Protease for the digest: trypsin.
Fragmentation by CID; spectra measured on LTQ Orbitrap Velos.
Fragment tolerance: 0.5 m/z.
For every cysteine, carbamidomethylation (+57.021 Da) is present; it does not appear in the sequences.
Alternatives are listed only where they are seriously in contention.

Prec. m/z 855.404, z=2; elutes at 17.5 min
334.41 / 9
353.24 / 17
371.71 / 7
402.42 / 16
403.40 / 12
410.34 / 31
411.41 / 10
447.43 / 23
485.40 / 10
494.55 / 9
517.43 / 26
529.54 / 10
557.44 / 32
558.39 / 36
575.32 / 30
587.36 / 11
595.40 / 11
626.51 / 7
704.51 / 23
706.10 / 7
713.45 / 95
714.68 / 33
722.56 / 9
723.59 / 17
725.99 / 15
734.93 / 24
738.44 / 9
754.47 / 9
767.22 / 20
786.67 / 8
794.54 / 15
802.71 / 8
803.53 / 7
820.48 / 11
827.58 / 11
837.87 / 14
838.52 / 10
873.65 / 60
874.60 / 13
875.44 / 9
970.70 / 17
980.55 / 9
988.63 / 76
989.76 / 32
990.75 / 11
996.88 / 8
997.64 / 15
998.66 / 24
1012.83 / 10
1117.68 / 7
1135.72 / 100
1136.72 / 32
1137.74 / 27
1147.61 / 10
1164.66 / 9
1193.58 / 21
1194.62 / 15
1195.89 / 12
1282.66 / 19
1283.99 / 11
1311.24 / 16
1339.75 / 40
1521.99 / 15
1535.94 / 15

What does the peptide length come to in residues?
14 residues.

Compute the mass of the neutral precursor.
1708.793 Da, found by subtracting 1.00728 from the m/z and multiplying the difference by 2.

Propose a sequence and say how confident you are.
1) EIQGFFDCPVDNLR 99%

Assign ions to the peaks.
353.24 is b3-H2O | 402.42 is y3 | 410.34 is b4-H2O | 517.43 is y4 | 557.44 is b5-H2O | 558.39 is b5-NH3 | 575.32 is b5 | 704.51 is b6-H2O | 713.45 is y6 | 722.56 is b6 | 820.48 is b7-NH3 | 873.65 is y7 | 874.60 is y7 iso1 | 980.55 is b8-NH3 | 988.63 is y8 | 989.76 is y8 iso1 | 997.64 is b8 | 1117.68 is y9-H2O | 1135.72 is y9 | 1136.72 is y9 iso1 | 1193.58 is b10 | 1194.62 is b10 iso1 | 1282.66 is y10 | 1339.75 is y11 | 1535.94 is b13

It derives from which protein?
Ribose-phosphate pyrophosphokinase N-terminal domain-containing protein (A0A8R2R3C2), residues 156 to 169 (other genes whose proteins hold it: 2).

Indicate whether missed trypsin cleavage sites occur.
The peptide contains none.

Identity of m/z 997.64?
The annotation at m/z 997.64 is b8, which stands for the first 8 residues (EIQGFFDC), charge 1+.

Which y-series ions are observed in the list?
y3, y4, y6, y7, y8, y9, y10 and y11.